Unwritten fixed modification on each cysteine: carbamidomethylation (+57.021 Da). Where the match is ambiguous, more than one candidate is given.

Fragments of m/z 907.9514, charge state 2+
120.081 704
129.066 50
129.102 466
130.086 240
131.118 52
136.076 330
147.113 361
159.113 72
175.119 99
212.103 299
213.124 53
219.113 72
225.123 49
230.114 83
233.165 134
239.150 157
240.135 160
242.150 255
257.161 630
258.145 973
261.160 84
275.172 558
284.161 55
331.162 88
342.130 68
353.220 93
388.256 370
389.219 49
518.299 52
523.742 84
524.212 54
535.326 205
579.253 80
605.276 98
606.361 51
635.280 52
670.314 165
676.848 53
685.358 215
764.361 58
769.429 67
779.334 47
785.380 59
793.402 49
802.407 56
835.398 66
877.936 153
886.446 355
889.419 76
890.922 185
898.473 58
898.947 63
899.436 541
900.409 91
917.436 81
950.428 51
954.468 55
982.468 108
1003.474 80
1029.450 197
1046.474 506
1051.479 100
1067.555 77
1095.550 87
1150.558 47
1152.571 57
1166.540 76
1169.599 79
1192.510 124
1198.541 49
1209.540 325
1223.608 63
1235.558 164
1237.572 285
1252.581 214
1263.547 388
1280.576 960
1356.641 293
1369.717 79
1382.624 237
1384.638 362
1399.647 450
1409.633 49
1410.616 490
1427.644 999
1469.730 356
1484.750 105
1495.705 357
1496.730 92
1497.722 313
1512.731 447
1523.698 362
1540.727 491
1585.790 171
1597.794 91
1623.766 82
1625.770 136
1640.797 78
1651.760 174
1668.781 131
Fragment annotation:
147.113: y1 +K
275.172: y2 +Q
388.256: y3 +L
535.326: y4 +F
606.361: y5 +A
769.429: y6 +Y
898.473: y7 +E
1169.599: y9 +RD
1369.717: y11 +SI
685.358: y11++
1484.750: y12 +D
1585.790: y13 +T
793.402: y13++
230.114: b2 +[+43.0058]-SV
331.162: b3 +T
802.407: b7
917.436: b8 +D
1046.474: b9 +E
523.742: b9++
1209.540: b10 +Y
605.276: b10++
1280.576: b11 +A
1427.644: b12 +F
1540.727: b13 +L
1668.781: b14 +Q
129.102: y1-H2O
130.086: y1-NH3
257.161: y2-H2O
258.145: y2-NH3
518.299: y4-NH3
1152.571: y9-NH3
676.848: y11-NH3++
212.103: b2-H2O
785.380: b7-NH3
900.409: b8-NH3
1029.450: b9-NH3
1192.510: b10-NH3
1263.547: b11-NH3
1409.633: b12-H2O
1410.616: b12-NH3
1523.698: b13-NH3
1651.760: b14-NH3
1252.581: a11
1399.647: a12
1512.731: a13
1640.797: a14
898.947: prec-H2O++
899.436: prec-NH3++
219.113: AF internal
233.165: FL-CO internal
242.150: LQ internal
261.160: FL internal
389.219: FLQ internal
120.081: imm(F)
136.076: imm(Y)
Rank 1: [+43.0058]-SVTDSIRDEYAFLQK - confident
Modified residues: carbamylation on the N-terminus | Molecular formula: C79H123N21O28 | Calculated monoisotopic mass: 1813.8846 Da | Protein match: Dynamin-1-like protein (DNM1L, O00429) | Location: 257-271

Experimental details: Sample origin: Homo sapiens. The sample: clinical group: histologically normal; time: adult; material: CD4+ T cells; extract: basic reversed-phase peptide fractionation; method: basic reversed-phase fractionation, LTQ Orbitrap Elite; fraction: 05. For digestion, trypsin was used. The experiment used HCD for fragmentation.